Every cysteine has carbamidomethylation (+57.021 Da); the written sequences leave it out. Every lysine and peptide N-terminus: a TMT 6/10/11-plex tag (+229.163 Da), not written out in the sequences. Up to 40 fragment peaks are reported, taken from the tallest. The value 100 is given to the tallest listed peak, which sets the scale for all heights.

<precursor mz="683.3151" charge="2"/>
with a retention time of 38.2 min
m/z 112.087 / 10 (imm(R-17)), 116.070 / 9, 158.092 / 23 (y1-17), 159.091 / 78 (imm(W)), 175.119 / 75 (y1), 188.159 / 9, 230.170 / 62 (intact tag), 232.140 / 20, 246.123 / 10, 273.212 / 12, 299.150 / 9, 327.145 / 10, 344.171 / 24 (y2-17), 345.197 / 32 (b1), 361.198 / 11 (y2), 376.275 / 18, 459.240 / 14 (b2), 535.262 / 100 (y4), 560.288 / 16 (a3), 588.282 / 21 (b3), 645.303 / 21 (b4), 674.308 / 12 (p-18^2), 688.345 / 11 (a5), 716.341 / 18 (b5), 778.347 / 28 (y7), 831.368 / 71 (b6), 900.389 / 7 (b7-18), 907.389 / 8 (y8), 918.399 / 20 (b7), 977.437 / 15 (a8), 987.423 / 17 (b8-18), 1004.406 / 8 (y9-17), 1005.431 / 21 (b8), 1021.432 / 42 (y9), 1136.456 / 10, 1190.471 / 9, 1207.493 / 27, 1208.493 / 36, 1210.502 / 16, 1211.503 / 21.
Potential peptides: {"DNEGADSSWR": 0.99}
Calculated monoisotopic mass: 1364.6160 Da; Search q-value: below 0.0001; Protein's organism: Drosophila melanogaster; Neutral mass: 1364.616 Da; Residues the ladder does not order: none

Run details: Organism(s): Drosophila melanogaster. Sample conditions: material: embryos; time: 18-24 h after egg laying; extract: anti-HA immunoprecipitation; mixed conditions: BRWD3-HA IP and Oregon-R control IP, 3 replicates each. The enzyme used for digestion was trypsin. Instrument: Orbitrap Fusion; fragmentation: HCD.